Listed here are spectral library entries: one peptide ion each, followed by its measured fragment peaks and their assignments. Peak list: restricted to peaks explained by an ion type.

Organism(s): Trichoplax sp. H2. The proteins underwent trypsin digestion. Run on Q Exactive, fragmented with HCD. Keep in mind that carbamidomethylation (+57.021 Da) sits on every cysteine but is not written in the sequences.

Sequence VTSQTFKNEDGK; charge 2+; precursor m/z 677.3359
101.071 60 imm. Q
129.102 440 y1-H2O
130.086 107 y1-NH3
147.113 74 y1
173.128 582 a2
183.113 94 b2-H2O
186.124 69 y2-H2O
201.123 448 b2
204.134 999 y2
216.097 106 int(SQ)
270.145 106 b3-H2O
319.160 83 y3
562.247 122 y5
577.277 491 y10 2+
627.798 343 y11 2+
690.340 92 y6
837.404 117 y7
920.443 67 y8-H2O
938.450 294 y8
1150.523 95 b10
1153.539 190 y10
How sure: 99%

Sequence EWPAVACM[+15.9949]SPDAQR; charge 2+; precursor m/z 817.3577
141.102 374 int(PA-CO)
169.097 999 int(PA)
175.119 232 y1
268.165 606 int(PAV)
288.134 382 a2
298.117 262 b2-H2O
303.176 46 y2
316.128 235 b2
339.203 224 int(PAVA)
374.215 366 y3
395.171 357 b3-H2O
466.208 275 b4-H2O
490.697 50 y8 2+
565.275 49 b5-H2O
586.296 256 y5
627.795 215 y12-CH4SO 2+
659.796 958 y12 2+
673.325 279 y6
756.365 92 y7-CH4SO
820.357 119 y7
916.394 186 y8-CH4SO
980.391 198 y8
987.435 284 y9-CH4SO
1051.428 520 y9
1086.502 114 y10-CH4SO
1150.500 215 y10
1254.588 203 y12-CH4SO
1318.590 223 y12
How sure: 99%